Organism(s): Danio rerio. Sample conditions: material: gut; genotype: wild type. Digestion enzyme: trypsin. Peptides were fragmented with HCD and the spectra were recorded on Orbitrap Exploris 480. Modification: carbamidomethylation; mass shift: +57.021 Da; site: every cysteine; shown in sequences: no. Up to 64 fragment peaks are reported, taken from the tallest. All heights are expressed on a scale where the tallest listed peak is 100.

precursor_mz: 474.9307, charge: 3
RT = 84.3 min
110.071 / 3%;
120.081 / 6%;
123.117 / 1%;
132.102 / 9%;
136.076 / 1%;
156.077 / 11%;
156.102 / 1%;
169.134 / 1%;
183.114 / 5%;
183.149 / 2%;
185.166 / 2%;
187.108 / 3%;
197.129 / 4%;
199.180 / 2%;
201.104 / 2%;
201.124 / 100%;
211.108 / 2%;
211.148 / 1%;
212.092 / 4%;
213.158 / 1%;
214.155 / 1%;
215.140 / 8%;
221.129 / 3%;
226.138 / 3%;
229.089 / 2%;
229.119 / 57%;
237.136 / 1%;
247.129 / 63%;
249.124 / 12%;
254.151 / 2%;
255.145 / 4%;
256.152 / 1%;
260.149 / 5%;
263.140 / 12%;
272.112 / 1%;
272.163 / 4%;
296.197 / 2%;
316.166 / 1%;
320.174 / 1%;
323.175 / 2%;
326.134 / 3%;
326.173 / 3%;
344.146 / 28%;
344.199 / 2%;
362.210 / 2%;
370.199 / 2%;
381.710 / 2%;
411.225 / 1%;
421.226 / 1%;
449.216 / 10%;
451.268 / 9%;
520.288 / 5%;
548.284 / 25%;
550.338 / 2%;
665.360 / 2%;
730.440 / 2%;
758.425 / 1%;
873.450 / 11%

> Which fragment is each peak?
156.077 (y1+), 255.145 (y2+), 451.268 (y4+), 226.138 (y4++), 550.338 (y5+), 665.360 (y6+), 320.174 (b2+), 449.216 (b3+), 548.284 (b4+), 323.175 (b5++), 758.425 (b6+), 873.450 (b7+), 237.136 (y2-H2O+), 421.226 (a3+), 520.288 (a4+), 110.071 (imm(H)), 136.076 (imm(Y))

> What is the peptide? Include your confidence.
RYEVPIDVPVVH (near certain)

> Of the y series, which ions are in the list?
y1, y2, y4, y5 and y6.

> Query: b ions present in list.
b2, b3, b4, b5, b6 and b7.